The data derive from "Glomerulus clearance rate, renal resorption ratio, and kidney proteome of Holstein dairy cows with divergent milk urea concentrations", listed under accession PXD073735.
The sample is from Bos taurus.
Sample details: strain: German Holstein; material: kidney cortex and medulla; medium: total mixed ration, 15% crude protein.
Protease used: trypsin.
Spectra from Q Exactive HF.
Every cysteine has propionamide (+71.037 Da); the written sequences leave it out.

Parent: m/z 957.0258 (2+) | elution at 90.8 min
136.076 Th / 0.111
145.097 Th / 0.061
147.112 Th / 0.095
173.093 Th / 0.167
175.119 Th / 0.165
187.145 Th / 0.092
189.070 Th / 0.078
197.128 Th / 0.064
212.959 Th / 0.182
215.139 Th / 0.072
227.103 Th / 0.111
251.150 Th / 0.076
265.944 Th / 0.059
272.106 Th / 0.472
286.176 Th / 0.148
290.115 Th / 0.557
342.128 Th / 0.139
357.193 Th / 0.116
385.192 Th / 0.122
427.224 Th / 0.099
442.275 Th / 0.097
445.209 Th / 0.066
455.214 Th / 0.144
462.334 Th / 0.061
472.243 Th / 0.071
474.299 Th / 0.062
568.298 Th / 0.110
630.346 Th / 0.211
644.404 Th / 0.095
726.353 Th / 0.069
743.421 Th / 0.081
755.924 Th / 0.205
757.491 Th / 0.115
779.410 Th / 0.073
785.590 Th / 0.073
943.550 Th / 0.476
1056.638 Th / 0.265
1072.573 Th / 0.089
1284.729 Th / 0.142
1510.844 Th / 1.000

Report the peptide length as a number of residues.
Peptide length = 18 residues.

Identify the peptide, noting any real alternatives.
GMTIPEDILGEIAVSIVR - 0.99

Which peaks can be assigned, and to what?
1510.844: y14, 290.115: b3, 943.550: y9, 272.106: b3-H2O, 1056.638: y10, 755.924: y14++, 175.119: y1, 455.214: internal-IPED, 1284.729: y12, 342.128: internal-PED, 385.192: b4-H2O, 757.491: y7, 227.103: internal-PE, 568.298: internal-PEDIL, 644.404: y6, 187.145: internal-TI-CO, 189.070: b2, 215.139: internal-TI, 197.128: internal-TI-H2O, 474.299: y4

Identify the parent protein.
mitogen-activated protein kinase kinase (MAP2K3, A4IFH7), residues 158 to 175.

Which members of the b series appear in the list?
b2 and b3.

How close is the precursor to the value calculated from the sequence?
Since the calculated m/z is 957.0243, the error works out to +1.6 ppm.

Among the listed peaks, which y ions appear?
y1, y4, y6, y7, y9, y10, y12 and y14.